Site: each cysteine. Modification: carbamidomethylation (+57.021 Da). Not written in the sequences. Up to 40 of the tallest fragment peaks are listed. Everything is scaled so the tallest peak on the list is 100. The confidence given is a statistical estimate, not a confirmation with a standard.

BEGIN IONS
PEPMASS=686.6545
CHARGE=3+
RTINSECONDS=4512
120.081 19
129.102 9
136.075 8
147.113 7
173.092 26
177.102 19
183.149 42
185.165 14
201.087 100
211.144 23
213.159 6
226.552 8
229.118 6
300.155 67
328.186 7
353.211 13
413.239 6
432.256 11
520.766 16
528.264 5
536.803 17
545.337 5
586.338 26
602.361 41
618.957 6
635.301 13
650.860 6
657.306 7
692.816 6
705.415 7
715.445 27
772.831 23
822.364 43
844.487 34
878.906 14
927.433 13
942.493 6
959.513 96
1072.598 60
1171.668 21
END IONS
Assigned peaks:
| m/z | ion |
|---|---|
| 120.081 | immonium F |
| 136.075 | immonium Y |
| 177.102 | a2 |
| 353.211 | y5 2+ |
| 520.766 | y8 2+ |
| 635.301 | y10 2+ |
| 692.816 | y11 2+ |
| 705.415 | y5 |
| 772.831 | y12 2+ |
| 822.364 | y13 2+ |
| 878.906 | y14 2+ |
| 927.433 | y15 2+ |
Best match: GFPIVCDNDYGDFRLNR (99%)
PTMs: only the fixed ones | Calculated mass: 2056.9425 Da | Error: -0.4 ppm | Matched intensity: 22% | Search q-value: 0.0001 | Protein's organism: Fervidobacterium pennivorans | Precursor neutral mass: 2056.942 Da | Order not shown by the fragments: G1-F2, N8-D9, Y10-D12, F13-R17

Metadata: The specimen is from Fervidobacterium pennivorans DSM 9078. Experimental condition: strain: DSM 9078; genome: CP003260. Digestion enzyme: trypsin. MS/MS acquired on Orbitrap Exploris 480.